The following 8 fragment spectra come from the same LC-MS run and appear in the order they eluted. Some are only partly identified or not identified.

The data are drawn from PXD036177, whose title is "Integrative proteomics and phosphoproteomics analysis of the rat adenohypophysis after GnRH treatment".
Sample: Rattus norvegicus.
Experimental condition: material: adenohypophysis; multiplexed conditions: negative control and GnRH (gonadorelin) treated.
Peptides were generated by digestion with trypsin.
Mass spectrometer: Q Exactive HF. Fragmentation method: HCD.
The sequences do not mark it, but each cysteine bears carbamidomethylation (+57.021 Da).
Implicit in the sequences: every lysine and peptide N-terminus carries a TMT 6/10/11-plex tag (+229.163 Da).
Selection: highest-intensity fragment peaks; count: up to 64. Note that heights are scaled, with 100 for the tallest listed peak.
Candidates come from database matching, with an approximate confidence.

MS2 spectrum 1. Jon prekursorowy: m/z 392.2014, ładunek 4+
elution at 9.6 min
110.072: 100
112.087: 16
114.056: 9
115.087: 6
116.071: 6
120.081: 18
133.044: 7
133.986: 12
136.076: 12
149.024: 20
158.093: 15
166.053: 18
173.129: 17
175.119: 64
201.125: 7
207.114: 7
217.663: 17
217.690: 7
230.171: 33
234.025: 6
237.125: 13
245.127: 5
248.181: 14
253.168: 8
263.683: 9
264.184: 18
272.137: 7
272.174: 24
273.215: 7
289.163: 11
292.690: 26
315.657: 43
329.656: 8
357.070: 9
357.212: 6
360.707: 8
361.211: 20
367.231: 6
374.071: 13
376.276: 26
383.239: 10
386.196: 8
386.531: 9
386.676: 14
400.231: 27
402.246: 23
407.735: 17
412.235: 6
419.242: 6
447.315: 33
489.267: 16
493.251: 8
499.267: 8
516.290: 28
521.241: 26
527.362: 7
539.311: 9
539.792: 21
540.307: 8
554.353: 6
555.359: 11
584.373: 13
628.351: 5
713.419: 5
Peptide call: no confident match

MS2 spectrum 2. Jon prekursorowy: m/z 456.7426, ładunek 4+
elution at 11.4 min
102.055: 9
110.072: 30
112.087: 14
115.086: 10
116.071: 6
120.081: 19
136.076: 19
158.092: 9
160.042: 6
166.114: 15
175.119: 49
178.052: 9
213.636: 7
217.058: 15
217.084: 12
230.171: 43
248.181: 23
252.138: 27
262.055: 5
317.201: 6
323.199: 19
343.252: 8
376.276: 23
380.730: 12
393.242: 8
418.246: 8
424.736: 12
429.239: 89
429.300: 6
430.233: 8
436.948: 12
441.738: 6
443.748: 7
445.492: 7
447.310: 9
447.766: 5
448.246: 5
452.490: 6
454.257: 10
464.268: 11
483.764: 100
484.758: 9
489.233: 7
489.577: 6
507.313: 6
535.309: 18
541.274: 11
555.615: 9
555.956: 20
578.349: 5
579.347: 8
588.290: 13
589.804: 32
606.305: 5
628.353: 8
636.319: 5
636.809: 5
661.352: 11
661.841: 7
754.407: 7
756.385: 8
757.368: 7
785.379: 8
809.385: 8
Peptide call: FSAPPSRPHDGDRR
Probability: 50%
Could also be: none found
Fragment ions:
175.119 → y1
230.171 → cleaved tag
110.072 → H immonium
252.138 → y4^2
120.081 → F immonium
535.309 → b3
166.114 → y2^2
112.087 → R-NH3 immonium
588.290 → y10-NH3^2
661.352 → b10^2
464.268 → b2
158.092 → y1-NH3
452.490 → parent-NH3^4
507.313 → a3
636.809 → y11-NH3^2
636.319 → y11-H2O^2

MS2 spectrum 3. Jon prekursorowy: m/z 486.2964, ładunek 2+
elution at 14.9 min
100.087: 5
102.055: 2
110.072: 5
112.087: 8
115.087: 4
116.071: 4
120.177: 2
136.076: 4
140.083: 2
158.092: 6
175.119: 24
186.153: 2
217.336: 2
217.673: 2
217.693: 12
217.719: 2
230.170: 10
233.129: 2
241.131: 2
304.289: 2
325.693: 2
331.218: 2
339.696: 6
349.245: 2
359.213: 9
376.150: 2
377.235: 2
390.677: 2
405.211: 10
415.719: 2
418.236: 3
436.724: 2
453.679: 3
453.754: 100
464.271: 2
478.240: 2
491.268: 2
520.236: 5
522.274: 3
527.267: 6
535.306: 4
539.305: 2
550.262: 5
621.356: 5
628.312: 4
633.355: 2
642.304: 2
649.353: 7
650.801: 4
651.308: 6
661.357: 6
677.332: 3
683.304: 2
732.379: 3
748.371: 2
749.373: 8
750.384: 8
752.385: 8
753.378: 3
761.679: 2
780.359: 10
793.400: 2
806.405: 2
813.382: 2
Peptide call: unidentified

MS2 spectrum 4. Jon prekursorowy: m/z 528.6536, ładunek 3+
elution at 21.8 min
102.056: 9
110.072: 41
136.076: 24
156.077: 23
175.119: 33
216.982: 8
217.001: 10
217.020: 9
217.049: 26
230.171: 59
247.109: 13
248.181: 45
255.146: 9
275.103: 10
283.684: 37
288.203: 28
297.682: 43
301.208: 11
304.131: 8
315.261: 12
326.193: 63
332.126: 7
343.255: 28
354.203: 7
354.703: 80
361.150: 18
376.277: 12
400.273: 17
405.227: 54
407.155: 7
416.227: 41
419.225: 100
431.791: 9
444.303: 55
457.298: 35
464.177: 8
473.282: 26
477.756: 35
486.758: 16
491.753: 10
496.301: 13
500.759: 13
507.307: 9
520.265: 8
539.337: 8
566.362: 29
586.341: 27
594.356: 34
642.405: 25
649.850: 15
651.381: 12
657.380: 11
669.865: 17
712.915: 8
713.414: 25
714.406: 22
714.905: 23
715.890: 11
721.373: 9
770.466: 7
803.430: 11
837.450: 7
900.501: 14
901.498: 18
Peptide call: none found

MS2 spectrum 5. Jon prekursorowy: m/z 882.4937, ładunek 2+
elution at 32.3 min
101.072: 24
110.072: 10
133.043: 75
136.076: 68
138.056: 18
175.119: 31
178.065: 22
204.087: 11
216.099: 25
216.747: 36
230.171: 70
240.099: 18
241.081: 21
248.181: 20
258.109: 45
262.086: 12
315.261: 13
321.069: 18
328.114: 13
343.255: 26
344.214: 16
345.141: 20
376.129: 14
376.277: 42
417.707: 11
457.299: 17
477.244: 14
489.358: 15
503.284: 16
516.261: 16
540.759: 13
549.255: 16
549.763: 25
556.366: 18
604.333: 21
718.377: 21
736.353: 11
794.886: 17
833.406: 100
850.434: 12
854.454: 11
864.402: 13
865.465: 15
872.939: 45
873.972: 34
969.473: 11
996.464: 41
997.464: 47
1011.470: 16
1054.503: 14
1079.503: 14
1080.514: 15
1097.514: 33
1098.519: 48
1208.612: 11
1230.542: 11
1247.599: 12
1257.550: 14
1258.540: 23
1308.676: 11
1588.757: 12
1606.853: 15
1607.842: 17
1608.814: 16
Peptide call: NLVNTQCSELK
Probability: 80%
Could also be: none found
Fragment ions:
133.043 → C(cam) immonium
230.171 → cleaved tag
376.277 → y1
873.972 → parent-NH3^2
101.072 → Q immonium
556.366 → b3
457.299 → b2
344.214 → b1
489.358 → y2
865.465 → y5
1208.612 → y8

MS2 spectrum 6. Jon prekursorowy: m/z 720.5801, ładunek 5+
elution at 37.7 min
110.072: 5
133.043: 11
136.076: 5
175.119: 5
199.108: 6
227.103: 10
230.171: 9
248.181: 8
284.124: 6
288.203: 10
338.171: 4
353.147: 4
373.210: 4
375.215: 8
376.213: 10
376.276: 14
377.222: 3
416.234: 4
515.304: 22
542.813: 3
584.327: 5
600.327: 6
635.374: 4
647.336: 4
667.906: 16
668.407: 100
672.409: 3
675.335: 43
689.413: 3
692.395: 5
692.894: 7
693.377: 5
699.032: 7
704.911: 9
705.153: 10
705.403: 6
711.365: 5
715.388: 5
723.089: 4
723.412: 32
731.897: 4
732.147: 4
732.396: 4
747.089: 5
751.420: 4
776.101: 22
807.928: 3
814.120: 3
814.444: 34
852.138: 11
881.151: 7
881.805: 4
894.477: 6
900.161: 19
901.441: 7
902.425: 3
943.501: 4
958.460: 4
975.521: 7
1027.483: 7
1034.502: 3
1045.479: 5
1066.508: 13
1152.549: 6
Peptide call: EGVCPEGSIDSAPVKWCALSHQERAK
Probability: 98%
Could also be: none found
Modifications: only the fixed ones | Elemental formula: C147[13C]12H255N40[15N]3O47S2 | Precursor mass error: +0.0 ppm | Backbone bonds with an ion: 13 of 25
Fragment ions:
675.335 → b4
814.444 → y17^3
723.412 → y14^3
776.101 → y16^3
515.304 → b3
900.161 → y20^3
376.276 → y1
852.138 → y18^3
133.043 → C(cam) immonium
227.103 → PE internal
230.171 → cleaved tag
975.521 → y22^3
881.151 → y19^3
1027.483 → b8-H2O
199.108 → PE-CO internal
284.124 → PEG internal
1045.479 → b8
747.089 → y15^3
110.072 → H immonium
647.336 → a4
958.460 → b7
416.234 → b2
542.813 → y7^2
807.928 → y11^2

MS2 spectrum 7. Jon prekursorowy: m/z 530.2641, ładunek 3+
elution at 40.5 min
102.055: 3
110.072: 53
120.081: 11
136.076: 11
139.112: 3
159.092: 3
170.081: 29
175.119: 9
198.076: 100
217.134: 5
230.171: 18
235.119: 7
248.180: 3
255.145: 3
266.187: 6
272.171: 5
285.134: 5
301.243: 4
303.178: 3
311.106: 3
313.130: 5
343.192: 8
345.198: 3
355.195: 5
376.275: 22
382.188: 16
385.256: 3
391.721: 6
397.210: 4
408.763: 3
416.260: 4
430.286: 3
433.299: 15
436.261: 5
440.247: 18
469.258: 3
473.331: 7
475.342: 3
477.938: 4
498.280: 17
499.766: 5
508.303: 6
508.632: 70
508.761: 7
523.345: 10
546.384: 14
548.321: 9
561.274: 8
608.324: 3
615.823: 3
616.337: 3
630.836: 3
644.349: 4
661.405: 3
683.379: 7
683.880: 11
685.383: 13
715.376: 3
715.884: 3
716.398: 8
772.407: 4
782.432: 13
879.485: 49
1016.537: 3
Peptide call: none found

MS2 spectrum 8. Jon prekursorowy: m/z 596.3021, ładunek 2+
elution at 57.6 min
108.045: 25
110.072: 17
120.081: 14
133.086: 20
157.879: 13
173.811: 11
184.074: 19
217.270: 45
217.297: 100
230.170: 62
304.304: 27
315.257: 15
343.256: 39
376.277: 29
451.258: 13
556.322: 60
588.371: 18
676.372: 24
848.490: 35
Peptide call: none found